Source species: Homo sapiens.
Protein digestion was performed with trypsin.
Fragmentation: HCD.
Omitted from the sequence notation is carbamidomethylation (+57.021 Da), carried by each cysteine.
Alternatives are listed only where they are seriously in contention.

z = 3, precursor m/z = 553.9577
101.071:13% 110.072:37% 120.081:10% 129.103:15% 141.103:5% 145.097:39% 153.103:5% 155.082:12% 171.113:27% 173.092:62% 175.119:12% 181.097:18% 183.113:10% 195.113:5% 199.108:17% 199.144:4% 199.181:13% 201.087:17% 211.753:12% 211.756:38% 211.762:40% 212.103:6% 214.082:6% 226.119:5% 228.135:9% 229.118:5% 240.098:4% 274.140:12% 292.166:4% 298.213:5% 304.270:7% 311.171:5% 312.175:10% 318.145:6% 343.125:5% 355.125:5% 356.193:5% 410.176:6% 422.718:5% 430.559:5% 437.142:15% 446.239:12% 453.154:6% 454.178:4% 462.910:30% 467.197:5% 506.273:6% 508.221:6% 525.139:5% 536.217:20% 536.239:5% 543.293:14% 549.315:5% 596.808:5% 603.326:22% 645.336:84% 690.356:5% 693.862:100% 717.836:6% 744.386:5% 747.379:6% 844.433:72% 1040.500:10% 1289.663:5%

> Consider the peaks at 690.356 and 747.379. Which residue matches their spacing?
Observed 57.023, residue mass 57.021, matched to glycine (G).

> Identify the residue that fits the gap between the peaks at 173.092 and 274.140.
Difference 101.048, in line with threonine (T) (residue mass 101.048).

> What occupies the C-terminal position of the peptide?
Arginine, symbol R.

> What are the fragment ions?
175.119 [y1+] | 506.273 [y4+] | 603.326 [y5+] | 690.356 [y6+] | 747.379 [y7+] | 844.433 [y8+] | 422.718 [y8++] | 596.808 [y11++] | 1289.663 [y12+] | 645.336 [y12++] | 693.862 [y13++] | 462.910 [y13+++] | 744.386 [y14++] | 173.092 [b2+] | 274.140 [b3+] | 155.082 [b2-H2O+] | 1040.500 [b11-NH3+] | 145.097 [a2+] | 171.113 [internal-TP-CO] | 181.097 [internal-TP-H2O] | 195.113 [internal-PP] | 199.108 [internal-TP] | 292.166 [internal-YK] | 318.145 [internal-PGY] | 446.239 [internal-PGYK] | 543.293 [internal-PPGYK] | 120.081 [F immonium]

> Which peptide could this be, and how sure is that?
1. TATPPGYKPGSPPSFR	0.99